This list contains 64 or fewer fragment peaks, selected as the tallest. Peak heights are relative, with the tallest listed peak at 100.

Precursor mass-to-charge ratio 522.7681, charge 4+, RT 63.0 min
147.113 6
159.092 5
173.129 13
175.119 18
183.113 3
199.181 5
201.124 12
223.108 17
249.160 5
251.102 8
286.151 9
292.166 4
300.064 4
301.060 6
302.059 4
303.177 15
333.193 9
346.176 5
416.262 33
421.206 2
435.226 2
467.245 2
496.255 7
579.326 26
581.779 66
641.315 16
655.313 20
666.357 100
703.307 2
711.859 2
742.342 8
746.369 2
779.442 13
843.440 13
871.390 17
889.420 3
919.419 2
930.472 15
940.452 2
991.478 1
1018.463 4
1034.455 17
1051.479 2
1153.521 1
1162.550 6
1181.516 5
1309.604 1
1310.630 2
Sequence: KYEGGRELNDFISYLQR 99%
PTMs: none
Elemental formula: C93H142N26O29
Calculated mass: 2087.0436 Da
Matched intensity: 70%
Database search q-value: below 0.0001
Organism: Mus musculus
Order taken from the database: K1-Y2, G4-R6, E7-L8, N9-D10
Peak assignments: {"int IS-CO": 173.129, "y1+": 175.119, "int IS-H2O": 183.113, "int IS": 201.124, "int SY-CO": 223.108, "int SY": 251.102, "y2-NH3+": 286.151, "b2+": 292.166, "y2+": 303.177, "b6++": 346.176, "y3+": 416.262, "b3+": 421.206, "b8++": 467.245, "y4+": 579.326, "b10++": 581.779, "b11++": 655.313, "y5+": 666.357, "b12++": 711.859, "b13-H2O++": 746.369, "y6+": 779.442, "b10+": 1162.550}

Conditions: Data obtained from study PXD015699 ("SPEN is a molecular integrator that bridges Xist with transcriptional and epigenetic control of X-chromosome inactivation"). The specimen is from Mus musculus. Experimental condition: material: nuclear extract; extract: GFP-trap immunoprecipitate. The digesting enzyme was trypsin. Mass spectrometer Q Exactive HF-X, fragmentation HCD.